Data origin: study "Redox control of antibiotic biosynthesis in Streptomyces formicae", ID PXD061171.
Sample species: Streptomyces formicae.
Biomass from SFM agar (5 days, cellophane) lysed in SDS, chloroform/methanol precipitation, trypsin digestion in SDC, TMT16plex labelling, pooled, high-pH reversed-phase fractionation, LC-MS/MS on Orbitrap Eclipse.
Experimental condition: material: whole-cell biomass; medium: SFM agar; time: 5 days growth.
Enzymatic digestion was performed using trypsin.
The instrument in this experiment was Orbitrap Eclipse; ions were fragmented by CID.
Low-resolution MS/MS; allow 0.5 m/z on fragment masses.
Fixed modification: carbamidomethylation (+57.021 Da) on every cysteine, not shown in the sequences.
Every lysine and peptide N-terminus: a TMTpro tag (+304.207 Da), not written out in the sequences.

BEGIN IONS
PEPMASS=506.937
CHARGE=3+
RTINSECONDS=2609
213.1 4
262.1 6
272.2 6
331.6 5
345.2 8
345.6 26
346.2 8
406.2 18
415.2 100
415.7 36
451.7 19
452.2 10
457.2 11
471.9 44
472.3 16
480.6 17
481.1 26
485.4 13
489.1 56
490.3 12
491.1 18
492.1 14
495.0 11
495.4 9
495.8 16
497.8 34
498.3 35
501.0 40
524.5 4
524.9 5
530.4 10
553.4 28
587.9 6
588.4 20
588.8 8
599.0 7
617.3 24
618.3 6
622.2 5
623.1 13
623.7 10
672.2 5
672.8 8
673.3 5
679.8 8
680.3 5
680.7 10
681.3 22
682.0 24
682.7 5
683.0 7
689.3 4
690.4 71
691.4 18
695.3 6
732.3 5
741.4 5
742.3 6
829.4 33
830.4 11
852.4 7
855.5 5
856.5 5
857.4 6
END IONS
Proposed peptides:
#1 TFHPDSGGAAVR, firm, 99%
PTMs: only the fixed ones; Calculated monoisotopic mass: 1517.7911 Da; Bond coverage: 7 of 11; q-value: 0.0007; Stretches of unproven order: T1-F2, G7-A9, A10-V11
Assigned peaks:
345.2 → y3
345.6 → b3^2+
406.2 → b1 or y9-18^2+
415.2 → y9^2+
451.7 → b5^2+
495.4 → b6^2+
501.0 → p-18^3+
530.4 → y6
553.4 → b2
587.9 → b9^2+
617.3 → y7
618.3 → y7 isotope
672.8 → b11^2+
690.4 → b3
691.4 → b3 isotope
732.3 → y8
829.4 → y9
830.4 → y9 isotope